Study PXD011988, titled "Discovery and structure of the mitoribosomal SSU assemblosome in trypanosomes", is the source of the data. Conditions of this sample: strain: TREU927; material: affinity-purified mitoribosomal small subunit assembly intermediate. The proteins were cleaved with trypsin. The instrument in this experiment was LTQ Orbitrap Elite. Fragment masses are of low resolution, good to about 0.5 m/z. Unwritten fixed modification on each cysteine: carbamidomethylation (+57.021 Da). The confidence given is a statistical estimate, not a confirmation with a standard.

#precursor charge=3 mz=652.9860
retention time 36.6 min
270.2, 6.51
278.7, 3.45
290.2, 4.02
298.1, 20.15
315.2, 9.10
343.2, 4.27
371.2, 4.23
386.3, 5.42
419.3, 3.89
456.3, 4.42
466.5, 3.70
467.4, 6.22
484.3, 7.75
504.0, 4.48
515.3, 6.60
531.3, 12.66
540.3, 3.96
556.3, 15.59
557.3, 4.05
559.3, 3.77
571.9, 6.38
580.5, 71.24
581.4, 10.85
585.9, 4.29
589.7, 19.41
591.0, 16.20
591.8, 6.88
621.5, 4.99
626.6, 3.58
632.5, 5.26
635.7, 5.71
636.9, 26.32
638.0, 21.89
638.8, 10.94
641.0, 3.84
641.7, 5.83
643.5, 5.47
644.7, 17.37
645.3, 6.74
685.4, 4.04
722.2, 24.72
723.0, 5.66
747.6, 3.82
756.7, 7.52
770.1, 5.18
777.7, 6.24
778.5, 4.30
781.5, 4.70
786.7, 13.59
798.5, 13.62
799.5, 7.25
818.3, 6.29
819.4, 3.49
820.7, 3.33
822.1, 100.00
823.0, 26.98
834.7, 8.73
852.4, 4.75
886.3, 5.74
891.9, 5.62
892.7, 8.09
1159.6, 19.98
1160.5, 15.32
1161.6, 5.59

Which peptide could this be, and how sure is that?
WKAEGLLPEDYVHEDR, near certain, 99%

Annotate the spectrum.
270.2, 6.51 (unknown)
278.7, 3.45 (unknown)
290.2, 4.02 (y2)
298.1, 20.15 (b2-NH3)
315.2, 9.10 (b2)
343.2, 4.27 (unknown)
371.2, 4.23 (unknown)
386.3, 5.42 (b3)
419.3, 3.89 (y3)
456.3, 4.42 (unknown)
466.5, 3.70 (unknown)
467.4, 6.22 (unknown)
484.3, 7.75 (unknown)
504.0, 4.48 (unknown)
515.3, 6.60 (b4)
531.3, 12.66 (unknown)
540.3, 3.96 (unknown)
556.3, 15.59 (y4)
557.3, 4.05 (y4 isotope)
559.3, 3.77 (unknown)
571.9, 6.38 (unknown)
580.5, 71.24 (y9^2)
581.4, 10.85 (unknown)
585.9, 4.29 (unknown)
589.7, 19.41 (unknown)
591.0, 16.20 (unknown)
591.8, 6.88 (unknown)
621.5, 4.99 (unknown)
626.6, 3.58 (unknown)
632.5, 5.26 (unknown)
635.7, 5.71 (unknown)
636.9, 26.32 (y10^2)
638.0, 21.89 (unknown)
638.8, 10.94 (unknown)
641.0, 3.84 (unknown)
641.7, 5.83 (unknown)
643.5, 5.47 (unknown)
644.7, 17.37 (unknown)
645.3, 6.74 (unknown)
685.4, 4.04 (b6)
722.2, 24.72 (y12^2)
723.0, 5.66 (unknown)
747.6, 3.82 (unknown)
756.7, 7.52 (unknown)
770.1, 5.18 (b13^2)
777.7, 6.24 (unknown)
778.5, 4.30 (unknown)
781.5, 4.70 (b7-NH3)
786.7, 13.59 (y13^2)
798.5, 13.62 (b7)
799.5, 7.25 (b7 isotope)
818.3, 6.29 (y6)
819.4, 3.49 (y6 isotope)
820.7, 3.33 (unknown)
822.1, 100.00 (y14^2)
823.0, 26.98 (unknown)
834.7, 8.73 (b14^2)
852.4, 4.75 (unknown)
886.3, 5.74 (unknown)
891.9, 5.62 (unknown)
892.7, 8.09 (unknown)
1159.6, 19.98 (y9)
1160.5, 15.32 (y9 isotope)
1161.6, 5.59 (unknown)